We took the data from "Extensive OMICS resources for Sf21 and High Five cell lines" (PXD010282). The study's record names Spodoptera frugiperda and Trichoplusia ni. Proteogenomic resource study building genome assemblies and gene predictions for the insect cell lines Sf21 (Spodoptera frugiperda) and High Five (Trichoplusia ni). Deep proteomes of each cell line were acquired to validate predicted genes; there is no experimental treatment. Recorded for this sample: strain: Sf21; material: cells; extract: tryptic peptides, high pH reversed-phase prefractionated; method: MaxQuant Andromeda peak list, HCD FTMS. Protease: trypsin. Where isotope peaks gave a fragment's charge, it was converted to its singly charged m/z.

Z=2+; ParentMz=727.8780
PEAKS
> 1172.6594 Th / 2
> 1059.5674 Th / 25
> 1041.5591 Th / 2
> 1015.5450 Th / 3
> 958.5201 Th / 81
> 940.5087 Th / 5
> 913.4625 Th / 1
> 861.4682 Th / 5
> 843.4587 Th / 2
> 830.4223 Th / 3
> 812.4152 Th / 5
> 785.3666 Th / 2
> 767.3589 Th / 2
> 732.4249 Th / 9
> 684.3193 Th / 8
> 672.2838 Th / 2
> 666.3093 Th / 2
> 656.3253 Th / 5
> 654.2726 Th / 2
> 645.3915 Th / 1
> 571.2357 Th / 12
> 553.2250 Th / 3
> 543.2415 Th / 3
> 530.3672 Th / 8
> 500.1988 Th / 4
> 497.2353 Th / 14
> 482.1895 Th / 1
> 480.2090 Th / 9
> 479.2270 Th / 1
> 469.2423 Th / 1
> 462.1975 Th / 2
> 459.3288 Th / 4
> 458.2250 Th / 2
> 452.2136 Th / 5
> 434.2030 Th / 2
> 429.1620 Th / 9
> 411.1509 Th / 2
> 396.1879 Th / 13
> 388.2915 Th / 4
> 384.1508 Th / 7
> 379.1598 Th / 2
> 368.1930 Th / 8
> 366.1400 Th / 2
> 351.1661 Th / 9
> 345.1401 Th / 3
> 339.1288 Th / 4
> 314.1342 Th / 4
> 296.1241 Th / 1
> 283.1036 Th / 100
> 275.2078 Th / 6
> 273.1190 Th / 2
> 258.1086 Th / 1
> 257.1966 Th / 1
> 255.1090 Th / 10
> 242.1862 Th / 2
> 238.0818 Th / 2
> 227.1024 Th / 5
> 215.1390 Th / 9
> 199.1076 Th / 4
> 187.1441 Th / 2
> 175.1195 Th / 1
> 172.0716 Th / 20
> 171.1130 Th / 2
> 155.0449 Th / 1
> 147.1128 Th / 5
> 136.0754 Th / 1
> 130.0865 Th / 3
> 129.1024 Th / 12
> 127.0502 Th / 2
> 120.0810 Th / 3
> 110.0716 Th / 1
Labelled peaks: {"a2": 127.0502, "y1-H2O": 129.1024, "y1-NH3": 130.0865, "y1": 147.1128, "b2": 155.0449, "int(TP-CO)": 171.1130, "int(IT-CO)": 187.1441, "int(TP)": 199.1076, "int(IT)": 215.1390, "int(PE)": 227.1024, "int(LK)": 242.1862, "a3": 255.1090, "y2-H2O": 257.1966, "int(DAA)": 258.1086, "y2": 275.2078, "b3": 283.1036, "int(PES-H2O)": 296.1241, "int(PES)": 314.1342, "int(SDAA)": 345.1401, "a4": 368.1930, "b4-NH3": 379.1598, "y3": 388.2915, "b4": 396.1879, "int(PESD)": 429.1620, "y4": 459.3288, "a5": 469.2423, "b5-H2O": 479.2270, "b5-NH3": 480.2090, "b5": 497.2353, "int(PESDA)": 500.1988, "y5": 530.3672, "int(PESDAA)": 571.2357, "y6": 645.3915, "y7": 732.4249, "y8-H2O": 843.4587, "y8": 861.4682, "y9-H2O": 940.5087, "y9": 958.5201, "y10-H2O": 1041.5591, "y10": 1059.5674, "y11": 1172.6594}
Peptide matches:
1. D(-h2o)GQITPESDAALKK: fairly high
Modified residues: dehydration on D1; Molecular formula: C62H103N17O23; Calculated mass: 1453.7413 Da; Cleavages seen: 12 of 13; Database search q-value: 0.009; Species: Spodoptera frugiperda; Observed mass: 1453.741 Da; Residues the ladder does not order: D1-G2